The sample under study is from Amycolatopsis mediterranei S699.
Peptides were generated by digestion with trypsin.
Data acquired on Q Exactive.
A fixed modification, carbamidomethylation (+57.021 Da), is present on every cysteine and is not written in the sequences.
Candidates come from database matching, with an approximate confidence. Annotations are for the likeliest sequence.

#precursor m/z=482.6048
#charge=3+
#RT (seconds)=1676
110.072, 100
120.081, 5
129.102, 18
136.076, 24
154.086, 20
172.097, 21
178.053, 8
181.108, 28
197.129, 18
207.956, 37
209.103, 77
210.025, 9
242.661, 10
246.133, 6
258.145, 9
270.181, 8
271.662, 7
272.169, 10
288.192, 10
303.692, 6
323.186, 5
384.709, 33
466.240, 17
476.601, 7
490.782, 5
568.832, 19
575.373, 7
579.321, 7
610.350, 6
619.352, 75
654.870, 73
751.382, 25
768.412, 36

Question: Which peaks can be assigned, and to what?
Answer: {"272.169": "y2 +PR", "271.662": "y4^2+ +NR", "768.412": "y6 +PE", "384.709": "y6^2+", "490.782": "y8^2+ +LV", "568.832": "y10^2+ +GV", "619.352": "y11^2+ +T", "654.870": "y12^2+ +A", "209.103": "b2 +HA", "466.240": "b5 +TGV", "579.321": "b6 +L", "751.382": "y6-NH3", "610.350": "y11-H2O^2+", "181.108": "a2", "476.601": "parent-H2O^3+", "197.129": "internal VP", "258.145": "internal TGV", "270.181": "internal GVL", "110.072": "H immonium"}

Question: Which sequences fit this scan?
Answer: HATGVLVPENRPR (confident)

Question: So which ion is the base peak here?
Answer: At m/z 110.072 the ion is H immonium, which denotes the immonium ion of histidine.